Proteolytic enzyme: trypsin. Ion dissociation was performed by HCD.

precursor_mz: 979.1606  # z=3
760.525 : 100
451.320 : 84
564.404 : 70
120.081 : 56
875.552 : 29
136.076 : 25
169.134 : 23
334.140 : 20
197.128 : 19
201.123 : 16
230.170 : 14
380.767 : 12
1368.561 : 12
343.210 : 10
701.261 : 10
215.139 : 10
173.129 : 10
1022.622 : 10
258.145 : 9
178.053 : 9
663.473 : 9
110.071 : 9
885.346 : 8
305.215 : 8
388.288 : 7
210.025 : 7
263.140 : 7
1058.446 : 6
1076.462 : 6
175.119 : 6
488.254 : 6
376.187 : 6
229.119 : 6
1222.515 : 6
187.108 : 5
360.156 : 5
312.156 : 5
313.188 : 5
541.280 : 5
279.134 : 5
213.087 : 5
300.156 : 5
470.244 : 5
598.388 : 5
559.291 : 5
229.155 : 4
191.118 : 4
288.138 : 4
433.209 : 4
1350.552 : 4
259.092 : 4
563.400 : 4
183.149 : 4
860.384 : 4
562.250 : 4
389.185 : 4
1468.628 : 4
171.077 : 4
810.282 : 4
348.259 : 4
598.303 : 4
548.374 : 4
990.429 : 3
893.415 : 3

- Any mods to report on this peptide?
  Yes, namely a TMTpro tag on K24.

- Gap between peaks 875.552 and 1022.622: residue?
  That is a gap of 147.070, so it matches phenylalanine (F) (residue mass 147.068).

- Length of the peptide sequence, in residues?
  Residue count: 24.

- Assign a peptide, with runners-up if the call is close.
  #1 TVGMVAGDEESYEVFADLFDPVIK(tmtpro) (99%)

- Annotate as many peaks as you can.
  {"imm. F": 120.081, "imm. Y": 136.076, "int PV-CO": 169.134, "a2": 173.129, "int PV": 197.128, "b2": 201.123, "int DP": 213.087, "int EV": 229.119, "b3": 258.145, "int EE": 259.092, "int VGM": 288.138, "int ADL": 300.156, "tag ion": 305.215, "int DPV": 312.156, "int FAD": 334.140, "int FDP": 360.156, "int EVF": 376.187, "y4 2+": 380.767, "b4": 389.185, "int VFAD": 433.209, "y1": 451.320, "b5-H2O": 470.244, "b5": 488.254, "b6-H2O": 541.280, "b6": 559.291, "y2": 564.404, "b7-H2O": 598.303, "y3": 663.473, "y4": 760.525, "b9": 860.384, "y5": 875.552, "y6": 1022.622, "b11-H2O": 1058.446, "b11": 1076.462, "b13-H2O": 1350.552, "b13": 1368.561}

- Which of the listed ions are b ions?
  b2, b3, b4, b5, b6, b9, b11 and b13.

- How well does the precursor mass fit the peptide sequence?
  Theoretical m/z 979.1584; mass error +2.3 ppm.

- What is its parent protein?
  Creatine kinase S-type, mitochondrial (Ckmt2, Q6P8J7, Mus musculus), residues 105 to 128.